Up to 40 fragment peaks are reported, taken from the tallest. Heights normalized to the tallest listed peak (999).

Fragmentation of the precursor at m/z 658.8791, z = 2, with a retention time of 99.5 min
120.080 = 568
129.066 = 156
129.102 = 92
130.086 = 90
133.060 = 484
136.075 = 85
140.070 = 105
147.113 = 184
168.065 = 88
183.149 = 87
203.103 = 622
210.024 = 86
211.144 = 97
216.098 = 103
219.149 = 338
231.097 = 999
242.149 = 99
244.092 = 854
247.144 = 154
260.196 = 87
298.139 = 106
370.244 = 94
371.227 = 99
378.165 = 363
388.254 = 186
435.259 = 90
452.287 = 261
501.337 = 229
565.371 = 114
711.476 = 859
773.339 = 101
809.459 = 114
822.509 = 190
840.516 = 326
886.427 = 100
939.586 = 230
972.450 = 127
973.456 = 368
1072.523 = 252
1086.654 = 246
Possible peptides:
1. TEFVEPIIQIK [99%]
Mods: none
Error: +3.7 ppm
Explained intensity: 67%
Backbone bonds with an ion: 8 of 10
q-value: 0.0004
Protein's organism: Homo sapiens
Measured neutral mass: 1315.744 Da
Matched peaks: 147.113 = y_1; 260.196 = y_2; 388.254 = y_3; 501.337 = y_4; 711.476 = y_6; 840.516 = y_7; 939.586 = y_8; 1086.654 = y_9; 231.097 = b_2; 378.165 = b_3; 129.102 = y_1-H2O; 130.086 = y_1-NH3; 370.244 = y_3-H2O; 371.227 = y_3-NH3; 822.509 = y_7-H2O; 203.103 = a_2; 183.149 = internal PI-CO; 211.144 = internal PI; 219.149 = internal FV-CO; 242.149 = internal IQ; 247.144 = internal FV; 452.287 = internal PIIQ; 565.371 = internal PIIQI; 120.080 = imm. F

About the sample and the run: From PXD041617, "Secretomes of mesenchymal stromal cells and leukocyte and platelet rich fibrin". Sampled organism(s): Homo sapiens. Sample details: material: L-PRF conditioned medium; extract: conditioned medium, 3 kDa ultrafiltration. The peptides result from digestion with trypsin. The mass spectrometer used was LTQ Orbitrap Elite, with HCD as the fragmentation method.